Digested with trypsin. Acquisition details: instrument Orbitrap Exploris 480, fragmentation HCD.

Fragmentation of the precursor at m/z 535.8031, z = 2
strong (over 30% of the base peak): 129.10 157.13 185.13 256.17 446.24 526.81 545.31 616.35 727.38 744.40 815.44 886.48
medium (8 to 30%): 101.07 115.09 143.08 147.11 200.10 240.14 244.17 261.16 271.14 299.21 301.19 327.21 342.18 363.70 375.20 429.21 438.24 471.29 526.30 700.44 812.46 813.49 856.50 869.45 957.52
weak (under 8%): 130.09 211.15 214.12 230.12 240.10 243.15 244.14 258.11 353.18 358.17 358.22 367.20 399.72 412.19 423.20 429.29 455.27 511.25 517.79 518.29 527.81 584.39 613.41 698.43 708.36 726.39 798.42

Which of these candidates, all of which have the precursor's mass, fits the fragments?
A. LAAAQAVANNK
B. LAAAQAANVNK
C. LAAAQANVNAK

A = LAAAQAVANNK.

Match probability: 99%
Fragment assignments: 185.13: b2 | 616.35: y6 | 886.48: y9 | 256.17: b3 | 446.24: y4 | 157.13: a2 | 129.10: y1-H2O | 545.31: y5 | 815.44: y8 | 744.40: y7 | 727.38: y7-NH3 | 957.52: y10 | 375.20: y3 | 271.14: internal AAQ | 342.18: internal AAAQ | 143.08: internal AA | 101.07: imm(Q) | 526.30: b6 | 200.10: internal AQ | 147.11: y1 | 327.21: b4 | 115.09: internal AA-CO | 261.16: y2 | 869.45: y9-NH3 | 299.21: a4 | 429.21: y4-NH3 | 438.24: b5-NH3 | 798.42: y8-NH3 | 214.12: internal AAA | 455.27: b5 | 399.72: y8-NH3^2+ | 243.15: y2-H2O | 130.09: y1-NH3